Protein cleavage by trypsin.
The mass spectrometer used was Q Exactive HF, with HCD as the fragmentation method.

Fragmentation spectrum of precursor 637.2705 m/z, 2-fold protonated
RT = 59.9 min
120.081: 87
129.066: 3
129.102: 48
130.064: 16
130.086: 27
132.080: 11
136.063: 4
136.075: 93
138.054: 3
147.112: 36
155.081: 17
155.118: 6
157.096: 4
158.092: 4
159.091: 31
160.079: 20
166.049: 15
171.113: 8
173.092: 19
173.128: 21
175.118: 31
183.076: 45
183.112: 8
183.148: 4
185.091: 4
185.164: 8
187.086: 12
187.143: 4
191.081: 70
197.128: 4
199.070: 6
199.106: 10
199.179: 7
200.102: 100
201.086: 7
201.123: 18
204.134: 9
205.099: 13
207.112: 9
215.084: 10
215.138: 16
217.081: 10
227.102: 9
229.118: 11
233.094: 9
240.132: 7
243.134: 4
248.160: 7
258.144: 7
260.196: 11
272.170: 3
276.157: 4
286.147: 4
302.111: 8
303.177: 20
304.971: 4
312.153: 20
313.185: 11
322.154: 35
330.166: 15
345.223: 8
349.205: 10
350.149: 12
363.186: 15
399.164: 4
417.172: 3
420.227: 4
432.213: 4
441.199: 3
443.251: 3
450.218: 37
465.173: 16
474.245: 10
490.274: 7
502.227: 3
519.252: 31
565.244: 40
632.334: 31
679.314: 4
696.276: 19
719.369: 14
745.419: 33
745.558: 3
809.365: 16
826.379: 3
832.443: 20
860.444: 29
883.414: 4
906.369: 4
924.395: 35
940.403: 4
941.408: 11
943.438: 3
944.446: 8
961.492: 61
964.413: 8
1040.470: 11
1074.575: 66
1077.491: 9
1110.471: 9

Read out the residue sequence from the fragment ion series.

For the precursor at m/z 637.2705 in charge state 2+, the neutral mass is 1272.526 Da.

y ions, from the C-terminus, starting at water plus a proton (19.018):
y1 147.112: +128.094 = K
y2 276.157: +129.045 = E
y3 363.186: +87.029 = S
y4 450.218: +87.032 = S
y5 565.244: +115.026 = maybe D
y6 696.276: +131.032 = M
y7 809.365: +113.089 = L/I
y8 924.395: +115.030 = D
y9 1110.471: +186.076 = W
Remaining mass between the last y ion and MH+: 163.06 = Y

For the b series, read from the N-terminus and start from a proton (1.007):
b2 350.149: +349.142 = possibly W + Y
b3 465.173: +115.024 = D

What the steps support is YWDLM[gap 115.026]SSEK; they leave the rest open. Leu and Ile weigh the same, so both are written L.

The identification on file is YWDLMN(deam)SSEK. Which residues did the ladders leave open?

115.026 Da is N(deam), whose residues add up to 115.027.
Total: 1272.533 Da calculated, 1272.526 Da from the precursor.

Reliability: confident
Peak annotations: immonium Y 136.075, y1-H2O 129.102, y5 565.244, y4 450.218, y1 147.112, a2 322.154, y8 924.395, immonium W 159.091, y1-NH3 130.086, y6 696.276, y7 809.365, b3 465.173, y3 363.186, b2 350.149, y9 1110.471, y2-H2O 258.144, y2 276.157